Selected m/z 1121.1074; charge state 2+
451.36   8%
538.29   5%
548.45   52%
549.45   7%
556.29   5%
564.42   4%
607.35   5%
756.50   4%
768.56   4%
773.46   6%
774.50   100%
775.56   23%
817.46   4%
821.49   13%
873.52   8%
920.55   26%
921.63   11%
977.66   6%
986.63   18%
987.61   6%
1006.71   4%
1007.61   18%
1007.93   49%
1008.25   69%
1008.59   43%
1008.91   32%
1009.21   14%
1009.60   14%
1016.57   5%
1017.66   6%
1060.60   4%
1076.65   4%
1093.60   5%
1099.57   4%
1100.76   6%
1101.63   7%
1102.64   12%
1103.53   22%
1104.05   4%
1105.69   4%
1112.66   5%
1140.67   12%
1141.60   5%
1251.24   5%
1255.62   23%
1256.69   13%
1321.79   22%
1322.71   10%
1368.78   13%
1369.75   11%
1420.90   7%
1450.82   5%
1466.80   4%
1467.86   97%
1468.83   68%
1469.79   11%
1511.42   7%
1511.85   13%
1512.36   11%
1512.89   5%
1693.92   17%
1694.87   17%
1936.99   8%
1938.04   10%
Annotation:
y1	451.36
y2	548.45
y4	774.50
y5	873.52
y6	986.63
y7	1101.63
y9	1321.79
y10	1420.90
b3	607.35
b5	821.49
b6	920.55
b7	977.66
b8	1140.67
b9	1255.62
b10	1368.78
b11	1467.86
b13	1693.92
y4-18	756.50
b11-17	1450.82
y2 isotope	549.45
y4 isotope	775.56
b6 isotope	921.63
y6 isotope	987.61
b8 isotope	1141.60
b9 isotope	1256.69
y9 isotope	1322.71
b10 isotope	1369.75
b11 isotope	1468.83
b13 isotope	1694.87
Ranked matches: {"[iTRAQ8plex]-GMNTLVGYDLVPEPK[iTRAQ8plex]": 0.99}
Modified residues: an iTRAQ 8-plex tag on the N-terminus and an iTRAQ 8-plex tag on K15 | Chemical formula: C87[13C]14H165N23[15N]2O29S | Monoisotopic mass: 2240.2336 Da | Mass error: -14.9 ppm | Explained intensity: 59% | Cleavages seen: 10 of 14 | Protein: Cytochrome c oxidase subunit 5A, mitochondrial (Cox5a, P11240) | Location: 69-83 | Organism: Rattus norvegicus | Order not shown by the fragments: G1-N3, T4-L5, P12-E13

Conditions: organism=Rattus norvegicus. Conditions of this sample: strain: Sprague Dawley; material: primary neonatal cardiomyocytes; treatment: anti-Flag immunoprecipitation; medium: DMEM/F12 with 10% fetal bovine serum; mixed conditions: 3 Flag-MEF2A transfected and 3 non-transfected control IPs. Protein digestion was performed with trypsin. Spectra were recorded on Orbitrap Fusion using CID fragmentation. Fragment masses are of low resolution, good to about 0.5 m/z.